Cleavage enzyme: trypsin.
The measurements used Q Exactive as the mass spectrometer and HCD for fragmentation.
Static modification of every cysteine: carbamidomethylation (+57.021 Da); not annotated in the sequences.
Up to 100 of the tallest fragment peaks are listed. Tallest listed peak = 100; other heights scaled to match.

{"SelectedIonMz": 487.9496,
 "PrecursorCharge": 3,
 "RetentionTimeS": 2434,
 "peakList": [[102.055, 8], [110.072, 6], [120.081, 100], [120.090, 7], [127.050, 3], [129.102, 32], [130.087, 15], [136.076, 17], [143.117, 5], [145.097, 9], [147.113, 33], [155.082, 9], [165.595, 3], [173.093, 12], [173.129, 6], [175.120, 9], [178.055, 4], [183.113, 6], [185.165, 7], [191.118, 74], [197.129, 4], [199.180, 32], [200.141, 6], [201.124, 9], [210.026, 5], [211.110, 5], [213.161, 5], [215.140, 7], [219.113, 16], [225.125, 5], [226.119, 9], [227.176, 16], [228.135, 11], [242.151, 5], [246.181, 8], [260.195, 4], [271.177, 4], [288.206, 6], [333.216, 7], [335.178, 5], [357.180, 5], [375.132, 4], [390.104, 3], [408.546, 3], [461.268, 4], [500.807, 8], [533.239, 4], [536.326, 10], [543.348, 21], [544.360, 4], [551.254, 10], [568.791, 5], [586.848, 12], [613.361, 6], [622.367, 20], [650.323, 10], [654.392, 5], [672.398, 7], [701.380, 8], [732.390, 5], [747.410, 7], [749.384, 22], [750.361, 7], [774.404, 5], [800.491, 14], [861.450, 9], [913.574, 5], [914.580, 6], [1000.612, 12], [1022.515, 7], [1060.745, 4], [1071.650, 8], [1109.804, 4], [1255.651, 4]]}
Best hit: AFATASLKEPISVK
Estimated confidence: 99%
Mods: none | Chemical formula: C67H112N16O20 | Precursor error: +2.1 ppm | Explained intensity: 60% | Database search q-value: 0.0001
Peak annotations: y1 = 147.113, y2 = 246.181, y3 = 333.216, y5 = 543.348, y6 = 672.398, y7 = 800.491, y8 = 913.574, y9 = 1000.612, y9(2+) = 500.807, y10 = 1071.650, y10(2+) = 536.326, y11(2+) = 586.848, y12(2+) = 622.367, b2 = 219.113, y1-H2O = 129.102, y1-NH3 = 130.087, y4-NH3(2+) = 215.140, y6-H2O = 654.392, y12-H2O(2+) = 613.361, a2 = 191.118, int(AT-CO) = 145.097, int(AT-H2O) = 155.082, int(AT) = 173.093, int(SL-CO) = 173.129, int(SL-H2O) = 183.113, int(SL) = 201.124, imm E = 102.055, imm F = 120.081, y8 13C = 914.580
Another precursor seems to contribute: IIVVTDGMK [z=2] - b2 = 227.176, y3 = 335.178, y5 = 551.254, y6 = 650.323, y7 = 749.384